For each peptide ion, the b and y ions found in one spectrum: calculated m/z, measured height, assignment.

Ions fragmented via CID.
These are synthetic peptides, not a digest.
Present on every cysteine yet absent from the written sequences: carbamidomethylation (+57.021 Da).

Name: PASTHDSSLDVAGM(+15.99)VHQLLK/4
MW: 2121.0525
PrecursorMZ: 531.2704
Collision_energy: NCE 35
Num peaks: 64
169.097 47 b2
187.144 20 y3^2
213.471 9 y5^3
247.622 92 b5^2
251.173 4 y4^2
256.129 16 b3
260.197 33 y2
295.506 5 y7^3
305.135 367 b6^2
314.513 13 y8^3
319.703 48 y5^2
338.192 13 y9^3
348.651 210 b7^2
357.177 12 b4
369.237 55 y6^2
371.215 18 y10^3
373.281 47 y3
392.167 76 b8^2
409.557 10 y11^3
442.755 84 y7^2
447.252 27 y12^3
448.709 58 b9^2
471.266 213 y8^2
476.262 24 y13^3
494.236 61 b5
501.340 140 y4
505.273 32 y14^3
506.784 999 y9^2
541.247 15 b16^3
556.318 484 y10^2
583.934 106 b17^3
589.302 116 y16^3
591.275 107 b12^2
609.263 40 b6
613.832 728 y11^2
619.786 81 b13^2
638.398 191 y5
651.995 729 y18^3
659.323 44 b19^3
670.374 270 y12^2
675.674 349 y19^3
693.304 57 b14^2
696.295 34 b7
713.890 309 y13^2
737.467 81 y6
742.838 10 b15^2
757.406 219 y14^2
783.327 78 b8
814.919 277 y15^2
883.449 8 y16^2
884.502 20 y7
896.411 32 b9
931.939 152 b18^2
933.973 28 y17^2
941.524 55 y8
977.489 3 y18^2
988.481 2 b19^2
1011.438 70 b10
1012.561 82 y9
1110.506 6 b11
1111.629 10 y10
1181.543 6 b12
1238.565 2 b13
1385.600 1 b14

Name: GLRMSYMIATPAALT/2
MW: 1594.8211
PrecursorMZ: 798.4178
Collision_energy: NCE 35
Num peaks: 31
233.150 10 y2
304.187 13 y3
327.214 15 b3
375.224 9 y4
420.199 5 b7^2
458.254 11 b4
472.277 273 y5
512.259 6 b9^2
545.286 22 b5
573.324 178 y6
611.310 34 b11^2
644.361 105 y7
646.828 88 b12^2
682.347 437 b13^2
708.350 80 b6
713.365 47 y13^2
738.889 999 b14^2
757.445 129 y8
769.907 212 y14^2
839.390 46 b7
888.486 26 y9
952.474 225 b8
1023.511 218 b9
1051.549 18 y10
1124.559 515 b10
1138.581 10 y11
1221.612 4 b11
1269.622 10 y12
1292.649 34 b12
1363.686 73 b13
1476.770 4 b14

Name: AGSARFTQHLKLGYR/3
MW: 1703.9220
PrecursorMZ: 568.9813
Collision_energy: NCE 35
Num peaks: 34
175.119 45 y1
198.106 11 y3^2
216.098 8 b3
222.122 4 b5^2
287.135 8 b4
318.695 28 y5^2
338.182 20 y2
346.180 18 b7^2
375.237 71 y6^2
395.204 243 y3
410.209 14 b8^2
443.767 200 y7^2
478.738 894 b9^2
507.796 8 y8^2
508.288 632 y4
535.281 549 b10^2
558.320 65 y9^2
590.305 48 b6
599.328 182 b11^2
631.854 73 y10^2
636.383 999 y5
655.870 124 b12^2
684.381 35 b13^2
691.352 123 b7
745.423 38 y12^2
749.467 441 y6
765.912 102 b14^2
788.939 72 y13^2
817.450 77 y14^2
819.411 455 b8
886.526 66 y7
956.470 171 b9
1014.584 3 y8
1069.554 48 b10

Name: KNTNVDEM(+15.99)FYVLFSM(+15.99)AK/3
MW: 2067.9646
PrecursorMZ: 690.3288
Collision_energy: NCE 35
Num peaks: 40
218.150 14 y2
243.145 9 b2
279.156 6 b5^2
300.147 6 y5^2
336.669 4 b6^2
344.193 2 b3
356.689 39 y6^2
365.185 224 y3
401.190 24 b7^2
406.223 30 y7^2
452.217 356 y4
458.236 51 b4
474.708 44 b8^2
487.754 62 y8^2
548.242 114 b9^2
557.304 128 b5
561.289 51 y9^2
599.286 999 y5
629.774 468 b10^2
634.806 96 y10^2
672.331 380 b6
679.308 863 b11^2
699.328 17 y11^2
712.370 639 y6
735.850 783 b12^2
756.841 116 y12^2
801.374 193 b7
809.385 438 b13^2
811.438 400 y7
852.901 461 b14^2
863.397 22 y14^2
926.418 116 b15^2
948.409 60 b8
961.937 194 b16^2
970.942 62 y16^2
974.502 124 y8
1095.478 50 b9
1121.570 39 y9
1258.541 45 b10
1357.609 28 b11

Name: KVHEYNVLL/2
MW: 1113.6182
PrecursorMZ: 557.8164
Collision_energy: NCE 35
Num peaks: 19
228.171 7 b2
245.186 57 y2
329.171 1 b5^2
344.254 4 y3
365.230 23 b3
386.193 6 b6^2
435.727 255 b7^2
444.235 37 y7^2
458.297 15 y4
492.269 999 b8^2
494.272 21 b4
621.361 8 y5
657.336 20 b5
750.403 7 y6
771.378 23 b6
870.447 157 b7
887.462 10 y7
983.531 31 b8
986.531 2 y8

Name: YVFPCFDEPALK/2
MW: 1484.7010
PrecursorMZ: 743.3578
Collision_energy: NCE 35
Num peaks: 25
260.197 5 y2
263.139 140 b2
331.234 7 y3
336.682 1 y6^2
410.207 151 b3
410.216 151 y7^2
428.287 53 y4
490.231 10 y8^2
507.260 5 b4
538.758 546 y9^2
557.329 37 y5
612.292 999 y10^2
667.291 25 b5
672.356 32 y6
814.359 14 b6
819.425 30 y7
929.386 26 b7
979.455 33 y8
1058.429 36 b8
1076.508 824 y9
1155.482 1 b9
1223.577 145 y10
1226.519 8 b10
1322.645 2 y11
1339.603 23 b11

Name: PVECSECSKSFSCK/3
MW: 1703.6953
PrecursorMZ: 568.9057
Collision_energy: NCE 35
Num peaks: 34
197.128 63 b2
271.126 3 y4^2
307.143 18 y2
314.642 2 y5^2
326.171 27 b3
378.689 7 y6^2
394.175 23 y3
422.205 13 y7^2
486.202 30 b4
502.220 69 y8^2
539.221 19 b9^2
541.244 36 y4
573.234 3 b5
582.737 6 b10^2
610.258 75 y10^2
628.276 110 y5
656.271 5 b11^2
690.273 189 y11^2
699.787 7 b12^2
702.276 26 b6
754.794 999 y12^2
779.802 13 b13^2
804.329 292 y13^2
843.403 20 y7
862.307 16 b7
949.339 10 b8
1003.434 16 y8
1077.434 4 b9
1132.476 6 y9
1164.466 1 b10
1219.508 8 y10
1311.534 1 b11
1379.539 1 y11
1398.566 1 b12